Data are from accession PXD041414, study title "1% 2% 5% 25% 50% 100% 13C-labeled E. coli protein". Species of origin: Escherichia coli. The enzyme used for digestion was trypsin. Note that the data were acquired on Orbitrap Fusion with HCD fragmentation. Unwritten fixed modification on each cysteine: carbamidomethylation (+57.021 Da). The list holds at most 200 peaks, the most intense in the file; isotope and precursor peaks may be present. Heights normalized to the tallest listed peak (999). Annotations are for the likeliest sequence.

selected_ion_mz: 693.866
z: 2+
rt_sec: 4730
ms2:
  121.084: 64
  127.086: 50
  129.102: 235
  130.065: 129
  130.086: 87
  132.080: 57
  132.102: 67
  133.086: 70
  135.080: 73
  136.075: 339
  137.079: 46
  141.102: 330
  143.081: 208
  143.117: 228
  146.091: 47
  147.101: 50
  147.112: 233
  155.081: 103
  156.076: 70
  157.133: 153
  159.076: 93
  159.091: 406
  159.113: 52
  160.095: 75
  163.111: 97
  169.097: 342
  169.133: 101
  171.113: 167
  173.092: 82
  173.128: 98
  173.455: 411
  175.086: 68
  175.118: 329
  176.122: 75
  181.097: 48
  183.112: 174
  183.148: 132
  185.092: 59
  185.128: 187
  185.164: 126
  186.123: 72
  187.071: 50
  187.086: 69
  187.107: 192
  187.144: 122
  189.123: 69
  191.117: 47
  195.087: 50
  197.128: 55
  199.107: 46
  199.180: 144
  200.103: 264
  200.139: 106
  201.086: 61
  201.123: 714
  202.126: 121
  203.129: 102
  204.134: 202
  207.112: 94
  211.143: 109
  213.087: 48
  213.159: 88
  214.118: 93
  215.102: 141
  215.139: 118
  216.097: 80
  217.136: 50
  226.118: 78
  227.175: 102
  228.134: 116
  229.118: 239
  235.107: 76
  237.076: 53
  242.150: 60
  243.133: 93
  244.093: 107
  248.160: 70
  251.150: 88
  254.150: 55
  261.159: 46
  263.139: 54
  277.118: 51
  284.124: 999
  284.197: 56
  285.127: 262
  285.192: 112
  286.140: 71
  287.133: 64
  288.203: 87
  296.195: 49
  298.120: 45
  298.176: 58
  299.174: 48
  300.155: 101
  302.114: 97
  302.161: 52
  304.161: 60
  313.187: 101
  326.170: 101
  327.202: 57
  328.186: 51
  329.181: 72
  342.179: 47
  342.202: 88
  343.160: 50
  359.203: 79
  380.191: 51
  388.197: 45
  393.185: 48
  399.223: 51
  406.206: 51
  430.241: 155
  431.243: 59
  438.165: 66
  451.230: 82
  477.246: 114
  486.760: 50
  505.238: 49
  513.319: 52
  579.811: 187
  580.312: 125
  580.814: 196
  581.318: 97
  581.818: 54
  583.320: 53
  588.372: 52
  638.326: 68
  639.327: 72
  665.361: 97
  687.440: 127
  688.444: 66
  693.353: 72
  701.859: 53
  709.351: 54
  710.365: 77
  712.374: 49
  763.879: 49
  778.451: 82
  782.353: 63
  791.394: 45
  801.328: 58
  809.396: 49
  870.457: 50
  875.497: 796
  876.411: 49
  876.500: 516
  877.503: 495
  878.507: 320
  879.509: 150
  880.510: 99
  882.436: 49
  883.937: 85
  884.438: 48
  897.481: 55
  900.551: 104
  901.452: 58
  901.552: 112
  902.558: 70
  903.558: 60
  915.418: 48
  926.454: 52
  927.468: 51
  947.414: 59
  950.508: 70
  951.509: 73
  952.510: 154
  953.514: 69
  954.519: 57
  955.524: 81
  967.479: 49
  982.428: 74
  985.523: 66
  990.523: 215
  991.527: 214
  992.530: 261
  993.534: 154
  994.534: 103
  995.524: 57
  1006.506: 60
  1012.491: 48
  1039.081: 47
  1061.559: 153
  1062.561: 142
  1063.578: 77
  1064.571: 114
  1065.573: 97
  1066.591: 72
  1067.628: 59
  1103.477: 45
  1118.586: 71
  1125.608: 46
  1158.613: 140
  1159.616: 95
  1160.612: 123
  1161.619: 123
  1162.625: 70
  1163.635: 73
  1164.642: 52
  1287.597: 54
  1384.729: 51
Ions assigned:
y1 +R: 175.118
y2 +E: 304.161
y3 +F: 451.230
y5 +TL: 665.361
y6 +L: 778.451
y7 +P: 875.497
y8 +D: 990.523
y9 +A: 1061.559
y10 +P: 1158.613
y10^2+: 579.811
b2 +DL: 229.118
b3 +P: 326.170
y2-NH3: 287.133
y8-H2O^2+: 486.760
a2: 201.123
a3: 298.176
internal PAD: 284.124
y1 13C: 176.122
a2 13C: 202.126
internal PAD 13C: 285.127
y10^2+ 13C: 580.312
y7 13C: 876.500
y7 13C2: 877.503
y7 13C3: 878.507
y8 13C: 991.527
y8 13C2: 992.530
y8 13C3: 993.534
y9 13C: 1062.561
y10 13C: 1159.616
y10 13C2: 1160.612
y10 13C3: 1161.619
Likeliest peptide: DLPADPLTLFER (almost certain, 99%)
Mods: none; Formula: C63H99N15O20; Monoisotopic mass: 1385.7191 Da; Intensity explained: 33%; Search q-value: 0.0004; Species: Escherichia coli